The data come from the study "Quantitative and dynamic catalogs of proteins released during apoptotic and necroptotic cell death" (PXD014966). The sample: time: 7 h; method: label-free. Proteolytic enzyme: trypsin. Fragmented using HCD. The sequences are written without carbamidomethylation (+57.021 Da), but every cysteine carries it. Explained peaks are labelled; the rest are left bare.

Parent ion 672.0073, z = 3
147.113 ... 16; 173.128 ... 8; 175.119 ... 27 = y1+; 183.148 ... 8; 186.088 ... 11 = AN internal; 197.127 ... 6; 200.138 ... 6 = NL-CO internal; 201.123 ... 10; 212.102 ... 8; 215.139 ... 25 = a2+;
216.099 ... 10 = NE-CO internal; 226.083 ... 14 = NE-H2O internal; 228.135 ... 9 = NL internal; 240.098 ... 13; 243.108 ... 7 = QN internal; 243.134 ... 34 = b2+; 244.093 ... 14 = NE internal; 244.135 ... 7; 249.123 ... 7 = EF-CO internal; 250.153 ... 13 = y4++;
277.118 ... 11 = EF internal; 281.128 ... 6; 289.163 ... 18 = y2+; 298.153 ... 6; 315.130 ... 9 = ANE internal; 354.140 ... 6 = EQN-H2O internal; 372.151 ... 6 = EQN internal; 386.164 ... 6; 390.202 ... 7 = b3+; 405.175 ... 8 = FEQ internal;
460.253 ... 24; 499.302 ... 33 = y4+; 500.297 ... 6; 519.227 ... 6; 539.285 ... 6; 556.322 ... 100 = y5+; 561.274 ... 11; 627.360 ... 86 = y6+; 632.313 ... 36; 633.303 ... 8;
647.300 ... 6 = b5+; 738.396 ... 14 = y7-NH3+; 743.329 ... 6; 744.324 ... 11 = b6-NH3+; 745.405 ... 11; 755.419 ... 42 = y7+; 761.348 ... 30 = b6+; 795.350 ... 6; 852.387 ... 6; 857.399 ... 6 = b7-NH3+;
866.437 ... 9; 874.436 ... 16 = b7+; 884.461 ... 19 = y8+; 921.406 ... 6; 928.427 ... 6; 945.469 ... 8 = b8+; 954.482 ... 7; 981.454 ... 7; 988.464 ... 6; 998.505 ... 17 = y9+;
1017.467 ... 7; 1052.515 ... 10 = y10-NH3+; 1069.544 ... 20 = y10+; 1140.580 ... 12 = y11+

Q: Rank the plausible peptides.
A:
  IEFEQNLAANEQAGPINR [confident]

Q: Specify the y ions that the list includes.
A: y1, y2, y4, y5, y6, y7, y8, y9, y10 and y11.